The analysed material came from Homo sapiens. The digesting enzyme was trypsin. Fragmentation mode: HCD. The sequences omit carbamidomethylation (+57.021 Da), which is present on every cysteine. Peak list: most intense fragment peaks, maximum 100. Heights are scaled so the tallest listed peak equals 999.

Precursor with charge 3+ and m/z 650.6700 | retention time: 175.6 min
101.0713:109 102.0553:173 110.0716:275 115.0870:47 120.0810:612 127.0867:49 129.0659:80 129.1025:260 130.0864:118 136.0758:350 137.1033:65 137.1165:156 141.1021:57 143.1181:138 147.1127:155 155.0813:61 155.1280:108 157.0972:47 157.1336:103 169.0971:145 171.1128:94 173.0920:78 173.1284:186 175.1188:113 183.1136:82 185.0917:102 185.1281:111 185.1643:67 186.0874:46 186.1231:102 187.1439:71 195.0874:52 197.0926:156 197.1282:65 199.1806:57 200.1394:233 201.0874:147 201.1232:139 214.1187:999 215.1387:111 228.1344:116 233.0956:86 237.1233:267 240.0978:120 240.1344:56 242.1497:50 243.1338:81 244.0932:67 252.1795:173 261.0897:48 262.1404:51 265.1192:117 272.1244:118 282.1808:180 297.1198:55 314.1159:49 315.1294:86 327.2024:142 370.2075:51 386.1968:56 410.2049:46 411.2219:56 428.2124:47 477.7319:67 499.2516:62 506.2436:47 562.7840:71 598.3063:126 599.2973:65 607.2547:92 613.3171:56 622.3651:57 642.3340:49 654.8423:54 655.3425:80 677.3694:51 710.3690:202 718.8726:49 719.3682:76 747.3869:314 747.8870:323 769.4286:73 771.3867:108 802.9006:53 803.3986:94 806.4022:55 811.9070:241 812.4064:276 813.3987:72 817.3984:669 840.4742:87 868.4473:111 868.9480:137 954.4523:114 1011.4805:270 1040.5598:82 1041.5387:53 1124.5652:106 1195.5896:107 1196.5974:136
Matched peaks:
ion	m/z
y(1) +R	175.1188
y(6)	607.2547
y(8) +PL	817.3984
y(9) +H	954.4523
y(9)^2+	477.7319
y(10) +G	1011.4805
y(10)^2+	506.2436
y(11) +L	1124.5652
y(11)^2+	562.7840
y(12) +A	1195.5896
y(12)^2+	598.3063
y(13)^2+ +I	654.8423
y(15)^2+ +GA	718.8726
y(16)^2+ +G	747.3869
y(17)^2+ +E	811.9070
y(18)^2+ +I	868.4473
b(2) +VN	214.1187
b(3) +I	327.2024
y(15)-NH3^2+	710.3690
y(17)-H2O^2+	802.9006
y(17)-NH3^2+	803.3986
b(2)-NH3	197.0926
a(2)	186.1231
GGA internal	186.0874
GAI internal	242.1497
EGG internal	244.0932
EGGA internal	315.1294
Imm-E	102.0553
Imm-H	110.0716
y(13)^2+ M+1	655.3425
y(15)^2+ M+1	719.3682
y(16)^2+ M+1	747.8870
y(17)^2+ M+1	812.4064
y(18)^2+ M+1	868.9480
y(12) M+1	1196.5974
Ranking:
1) VNIEGGAIALGHPLGASGCR with an M+1 precursor (confidence 0.90)
Matched intensity: 47% | Cleavages seen: 12 of 19 | Order not shown by the fragments: V1-N2, G6-A7, P13-L14, G15-C19